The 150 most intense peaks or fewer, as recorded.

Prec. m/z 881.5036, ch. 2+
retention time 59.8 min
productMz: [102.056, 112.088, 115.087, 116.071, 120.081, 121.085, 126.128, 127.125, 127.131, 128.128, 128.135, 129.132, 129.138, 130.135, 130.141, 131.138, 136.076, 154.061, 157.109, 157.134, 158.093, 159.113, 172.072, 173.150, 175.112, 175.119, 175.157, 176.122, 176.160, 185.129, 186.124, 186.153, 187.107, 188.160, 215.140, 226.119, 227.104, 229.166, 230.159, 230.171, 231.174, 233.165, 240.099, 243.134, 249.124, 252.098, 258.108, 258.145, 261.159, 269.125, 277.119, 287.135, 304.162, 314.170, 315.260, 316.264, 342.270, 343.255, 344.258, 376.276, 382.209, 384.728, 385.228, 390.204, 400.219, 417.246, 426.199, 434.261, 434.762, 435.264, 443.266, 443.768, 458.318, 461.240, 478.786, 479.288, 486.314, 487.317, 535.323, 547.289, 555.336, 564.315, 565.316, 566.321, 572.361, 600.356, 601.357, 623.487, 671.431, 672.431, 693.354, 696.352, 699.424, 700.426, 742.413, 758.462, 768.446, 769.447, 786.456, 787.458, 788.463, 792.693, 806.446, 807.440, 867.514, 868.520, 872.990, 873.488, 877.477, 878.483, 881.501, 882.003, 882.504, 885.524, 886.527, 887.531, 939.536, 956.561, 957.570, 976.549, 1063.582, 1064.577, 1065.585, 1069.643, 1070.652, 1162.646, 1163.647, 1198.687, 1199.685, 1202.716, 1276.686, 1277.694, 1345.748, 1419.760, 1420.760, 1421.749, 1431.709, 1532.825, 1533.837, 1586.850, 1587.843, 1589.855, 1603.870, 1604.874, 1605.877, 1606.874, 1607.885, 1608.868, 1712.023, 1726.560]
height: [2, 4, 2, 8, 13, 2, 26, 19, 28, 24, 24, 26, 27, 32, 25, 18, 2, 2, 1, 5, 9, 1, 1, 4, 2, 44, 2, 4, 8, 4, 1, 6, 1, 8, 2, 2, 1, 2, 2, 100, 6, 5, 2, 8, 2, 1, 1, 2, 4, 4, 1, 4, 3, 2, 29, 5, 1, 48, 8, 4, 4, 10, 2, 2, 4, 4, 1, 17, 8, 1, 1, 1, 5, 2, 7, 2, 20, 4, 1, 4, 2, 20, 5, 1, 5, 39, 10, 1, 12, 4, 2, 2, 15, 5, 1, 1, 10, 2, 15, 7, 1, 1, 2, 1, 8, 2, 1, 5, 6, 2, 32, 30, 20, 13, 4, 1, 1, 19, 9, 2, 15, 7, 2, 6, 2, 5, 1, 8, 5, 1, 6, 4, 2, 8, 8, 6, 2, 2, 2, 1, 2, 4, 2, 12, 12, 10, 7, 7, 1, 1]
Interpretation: (tmt)-LE(me)NVSVALEFLER
Reliability: 0.90
Mass error: +2.9 ppm | From protein: Filamin-C (Flnc, Q8VHX6) | Protein's organism: Mus musculus
Assignments: 102.056 Imm-E; 112.088 Imm-R-NH3; 120.081 Imm-F; 121.085 Imm-F iso1; 126.128 reporter ion; 127.125 reporter ion; 127.131 reporter ion; 128.128 reporter ion; 128.135 reporter ion; 129.132 reporter ion; 129.138 reporter ion; 130.135 reporter ion; 130.141 reporter ion; 131.138 reporter ion; 157.109 y1-H2O; 157.134 internal-AL-CO; 158.093 y1-NH3; 159.113 internal-VS-CO; 175.119 y1; 176.122 y1 iso1; 185.129 internal-AL; 187.107 internal-VS; 215.140 internal-LE-CO; 230.171 tag ion; 231.174 tag ion iso1; 233.165 internal-FL-CO; 240.099 internal-E(me)N-H2O; 243.134 internal-LE; 249.124 internal-EF-CO; 258.108 internal-E(me)N; 258.145 internal-SVA; 261.159 internal-FL; 277.119 internal-EF; 287.135 y2-NH3; 304.162 y2; 314.170 internal-ALE; 315.260 a1; 316.264 a1 iso1; 343.255 b1; 344.258 b1 iso1; 390.204 internal-LEF; 400.219 y3-NH3; 417.246 y3; 458.318 a2; 461.240 internal-ALEF; 486.314 b2; 487.317 b2 iso1; 547.289 y4-NH3; 564.315 y4; 565.316 y4 iso1; 566.321 y4 iso2; 572.361 a3; 600.356 b3; 601.357 b3 iso1; 671.431 a4; 672.431 a4 iso1; 693.354 y5; 699.424 b4; 700.426 b4 iso1; 758.462 a5; 768.446 b5-H2O; 769.447 b5-H2O iso1; 786.456 b5; 787.458 b5 iso1; 788.463 b5 iso2; 806.446 y6; 867.514 b6-H2O; 868.520 b6-H2O iso1; 872.990 precursor-NH3++; 877.477 y7; 878.483 y7 iso1; 881.501 precursor++; 882.003 precursor++ iso1; 882.504 precursor++ iso2; 885.524 b6; 886.527 b6 iso1; 887.531 b6 iso2; 939.536 b7-NH3; 956.561 b7; 957.570 b7 iso1; 976.549 y8; 1063.582 y9; 1064.577 y9 iso1; 1065.585 y9 iso2; 1069.643 b8; 1070.652 b8 iso1; 1162.646 y10; 1163.647 y10 iso1; 1198.687 b9; 1199.685 b9 iso1; 1276.686 y11; 1277.694 y11 iso1; 1345.748 b10; 1419.760 y12; 1420.760 y12 iso1

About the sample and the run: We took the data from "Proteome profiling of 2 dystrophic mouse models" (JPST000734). organism=Mus musculus. Conditions of this sample: strain: C57BL/6 background; material: tibialis anterior muscle; health: mixed: healthy and Duchenne muscular dystrophy models; time: 80 weeks of age; multiplexed genotypes: wild type, mdx, mdx52 (3 mice each); fraction: IEF fraction 58. The protease used was trypsin. Instrument: Q Exactive; fragmentation: HCD.